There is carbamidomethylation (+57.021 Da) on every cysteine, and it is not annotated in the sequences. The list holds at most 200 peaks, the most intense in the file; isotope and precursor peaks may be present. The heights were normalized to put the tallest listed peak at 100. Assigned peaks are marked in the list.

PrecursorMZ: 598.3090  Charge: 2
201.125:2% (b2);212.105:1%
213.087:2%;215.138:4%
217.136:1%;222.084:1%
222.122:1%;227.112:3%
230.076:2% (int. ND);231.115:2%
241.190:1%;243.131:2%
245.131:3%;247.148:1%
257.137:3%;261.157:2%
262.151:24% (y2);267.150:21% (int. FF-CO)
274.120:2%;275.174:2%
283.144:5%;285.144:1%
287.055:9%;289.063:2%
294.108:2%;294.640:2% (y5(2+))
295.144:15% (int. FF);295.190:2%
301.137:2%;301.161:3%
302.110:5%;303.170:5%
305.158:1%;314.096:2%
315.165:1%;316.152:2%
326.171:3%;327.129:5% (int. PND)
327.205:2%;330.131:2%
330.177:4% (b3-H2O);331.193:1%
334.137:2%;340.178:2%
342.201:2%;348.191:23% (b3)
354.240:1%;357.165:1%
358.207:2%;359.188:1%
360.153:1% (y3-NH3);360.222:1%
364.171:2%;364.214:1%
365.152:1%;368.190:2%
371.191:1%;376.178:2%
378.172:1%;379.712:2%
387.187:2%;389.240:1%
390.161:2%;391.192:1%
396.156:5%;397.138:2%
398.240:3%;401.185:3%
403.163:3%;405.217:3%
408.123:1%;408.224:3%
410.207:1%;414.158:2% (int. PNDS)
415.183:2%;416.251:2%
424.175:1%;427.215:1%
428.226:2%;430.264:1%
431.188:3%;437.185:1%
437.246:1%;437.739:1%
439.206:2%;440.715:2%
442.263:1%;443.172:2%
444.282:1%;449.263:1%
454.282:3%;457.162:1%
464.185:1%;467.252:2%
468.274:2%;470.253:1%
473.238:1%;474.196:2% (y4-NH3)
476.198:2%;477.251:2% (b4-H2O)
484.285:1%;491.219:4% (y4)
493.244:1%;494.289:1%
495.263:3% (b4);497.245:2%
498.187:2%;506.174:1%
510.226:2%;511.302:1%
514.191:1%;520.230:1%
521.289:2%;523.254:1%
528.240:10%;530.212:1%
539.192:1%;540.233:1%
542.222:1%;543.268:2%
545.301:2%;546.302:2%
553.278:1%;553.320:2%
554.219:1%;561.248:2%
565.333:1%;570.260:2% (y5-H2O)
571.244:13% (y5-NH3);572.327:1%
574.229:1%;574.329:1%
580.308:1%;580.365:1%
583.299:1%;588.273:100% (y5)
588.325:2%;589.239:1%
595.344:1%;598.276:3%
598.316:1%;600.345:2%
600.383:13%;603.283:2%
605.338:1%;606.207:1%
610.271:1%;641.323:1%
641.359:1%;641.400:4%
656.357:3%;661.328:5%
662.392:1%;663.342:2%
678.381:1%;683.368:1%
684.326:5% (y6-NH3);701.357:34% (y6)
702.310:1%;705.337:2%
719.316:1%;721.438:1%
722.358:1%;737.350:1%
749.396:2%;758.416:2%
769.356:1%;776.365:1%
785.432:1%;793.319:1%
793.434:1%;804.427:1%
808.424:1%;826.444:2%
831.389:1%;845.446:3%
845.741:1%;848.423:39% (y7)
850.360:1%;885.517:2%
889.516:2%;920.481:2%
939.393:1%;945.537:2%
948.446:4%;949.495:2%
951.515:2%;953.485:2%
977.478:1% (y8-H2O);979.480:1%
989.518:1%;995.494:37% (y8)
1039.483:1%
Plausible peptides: {"SIFFLPNDSR": "99%"}
PTMs: none
Monoisotopic mass: 1194.6033 Da
Precursor error: +0.1 ppm
Share of listed intensity explained: 52%
Backbone bonds with an ion: 6 of 9
Observed mass: 1194.603 Da
Order not fixed by the main ion series: S1-I2, N7-D8, S9-R10

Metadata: Sample origin: Arabidopsis thaliana. Conditions of this sample: extract: IgG bead affinity purification, in-gel tryptic digest. Proteins were subjected to digestion with trypsin. What were the spectra measured on? maXis.